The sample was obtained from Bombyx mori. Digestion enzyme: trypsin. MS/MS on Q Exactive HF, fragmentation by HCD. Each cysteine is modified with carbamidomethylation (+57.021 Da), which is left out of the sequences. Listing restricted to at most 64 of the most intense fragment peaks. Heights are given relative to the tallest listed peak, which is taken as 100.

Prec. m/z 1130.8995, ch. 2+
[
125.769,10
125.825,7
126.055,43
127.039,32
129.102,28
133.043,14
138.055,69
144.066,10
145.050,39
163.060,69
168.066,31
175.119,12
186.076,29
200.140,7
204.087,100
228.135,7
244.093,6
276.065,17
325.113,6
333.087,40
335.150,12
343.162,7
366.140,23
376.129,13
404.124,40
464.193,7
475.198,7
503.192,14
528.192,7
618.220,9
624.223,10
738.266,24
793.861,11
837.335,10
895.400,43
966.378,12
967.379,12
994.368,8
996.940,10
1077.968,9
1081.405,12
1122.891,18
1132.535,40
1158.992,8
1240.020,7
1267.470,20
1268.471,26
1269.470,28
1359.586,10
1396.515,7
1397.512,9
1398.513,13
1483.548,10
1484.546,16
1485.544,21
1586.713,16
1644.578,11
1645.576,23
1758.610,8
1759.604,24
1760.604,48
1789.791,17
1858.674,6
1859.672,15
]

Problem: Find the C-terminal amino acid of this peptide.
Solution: It is arginine (R).

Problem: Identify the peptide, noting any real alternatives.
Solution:
* CDGAVDCSEGEDEVNCECR (confidence 99%)

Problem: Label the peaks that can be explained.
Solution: 133.043 a1, 175.119 y1, 228.135 int GAV, 244.093 int DGA, 276.065 b2, 333.087 b3, 335.150 y2, 343.162 int EVN, 376.129 a4, 404.124 b4, 464.193 y3, 475.198 a5, 503.192 b5, 618.220 b6, 624.223 y4, 738.266 y5, 837.335 y6, 966.378 y7, 967.379 y7 iso1, 1081.405 y8, 1267.470 y10, 1268.471 y10 iso1, 1269.470 y10 iso2, 1396.515 y11, 1397.512 y11 iso1, 1398.513 y11 iso2, 1483.548 y12, 1484.546 y12 iso1, 1485.544 y12 iso2, 1758.610 y14